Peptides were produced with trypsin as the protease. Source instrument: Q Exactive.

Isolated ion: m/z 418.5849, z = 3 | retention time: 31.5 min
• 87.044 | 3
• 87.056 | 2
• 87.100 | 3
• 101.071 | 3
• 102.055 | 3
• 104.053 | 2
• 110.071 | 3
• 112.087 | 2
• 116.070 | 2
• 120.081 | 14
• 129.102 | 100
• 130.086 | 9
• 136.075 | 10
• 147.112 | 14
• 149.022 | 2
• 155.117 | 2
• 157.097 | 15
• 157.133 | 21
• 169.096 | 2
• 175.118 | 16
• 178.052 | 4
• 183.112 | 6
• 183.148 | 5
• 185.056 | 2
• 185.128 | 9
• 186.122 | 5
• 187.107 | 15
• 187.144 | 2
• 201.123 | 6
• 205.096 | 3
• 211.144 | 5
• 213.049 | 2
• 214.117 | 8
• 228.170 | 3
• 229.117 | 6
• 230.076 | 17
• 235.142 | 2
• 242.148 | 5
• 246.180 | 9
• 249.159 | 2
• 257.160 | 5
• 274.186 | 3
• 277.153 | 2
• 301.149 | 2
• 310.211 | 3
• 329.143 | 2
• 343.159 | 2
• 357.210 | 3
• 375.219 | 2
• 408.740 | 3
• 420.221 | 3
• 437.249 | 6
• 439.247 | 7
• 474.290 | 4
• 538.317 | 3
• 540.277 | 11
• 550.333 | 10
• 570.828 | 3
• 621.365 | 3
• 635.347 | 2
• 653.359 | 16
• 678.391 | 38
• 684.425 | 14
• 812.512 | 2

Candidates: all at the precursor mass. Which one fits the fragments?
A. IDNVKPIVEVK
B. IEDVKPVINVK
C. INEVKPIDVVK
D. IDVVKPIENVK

Choice A (IDNVKPIVEVK).

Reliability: firm
Fragment ions:
87.056 immonium N
102.055 immonium E
129.102 y1-18
130.086 y1-17
147.112 y1
201.123 a2
228.170 y2-18
229.117 b2
246.180 y2
277.153 b5-17(2+)
343.159 b3
357.210 y3-18
375.219 y3
474.290 y4
570.828 y10(2+)
684.425 y6
812.512 y7